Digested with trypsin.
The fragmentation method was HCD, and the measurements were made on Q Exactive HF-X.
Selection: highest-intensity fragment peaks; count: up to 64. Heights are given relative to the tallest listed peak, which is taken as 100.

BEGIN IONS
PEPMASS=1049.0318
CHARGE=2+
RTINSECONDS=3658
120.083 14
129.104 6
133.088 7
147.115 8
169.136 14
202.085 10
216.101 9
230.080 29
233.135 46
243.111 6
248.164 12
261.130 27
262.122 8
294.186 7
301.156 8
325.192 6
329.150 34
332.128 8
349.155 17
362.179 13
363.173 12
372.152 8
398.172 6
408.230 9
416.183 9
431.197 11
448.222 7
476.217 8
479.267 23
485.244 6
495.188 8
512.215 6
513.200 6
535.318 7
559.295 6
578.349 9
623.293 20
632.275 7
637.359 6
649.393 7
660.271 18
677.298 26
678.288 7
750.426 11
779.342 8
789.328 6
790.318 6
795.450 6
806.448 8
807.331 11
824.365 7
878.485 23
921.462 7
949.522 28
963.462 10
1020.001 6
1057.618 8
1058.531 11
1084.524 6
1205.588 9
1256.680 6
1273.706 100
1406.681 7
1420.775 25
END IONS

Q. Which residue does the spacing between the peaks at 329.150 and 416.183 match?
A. Taking the difference yields 87.033, in agreement with serine (S), residue mass 87.032.

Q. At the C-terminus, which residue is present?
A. Residue: lysine (K).

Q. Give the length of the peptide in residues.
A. The peptide is 20 residues long.

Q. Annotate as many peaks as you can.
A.
147.12 → y1
294.19 → y2
408.23 → y3
479.27 → y4
750.43 → y7
878.49 → y9
949.52 → y10
1273.71 → y13
637.36 → y13++
1420.78 → y14
230.08 → b2
329.15 → b3
416.18 → b4
677.30 → b6
824.37 → b7
129.10 → y1-H2O
1256.68 → y13-NH3
398.17 → b4-H2O
512.22 → b5-H2O
513.20 → b5-NH3
660.27 → b6-NH3
202.09 → a2
301.16 → a3
262.12 → internal NF
325.19 → internal PNI
349.16 → internal SNF
448.22 → internal VSNF
120.08 → F immonium

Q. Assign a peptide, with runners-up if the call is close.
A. NDVSNFFPNIAGATAVANFK
Confidence in the match: 0.90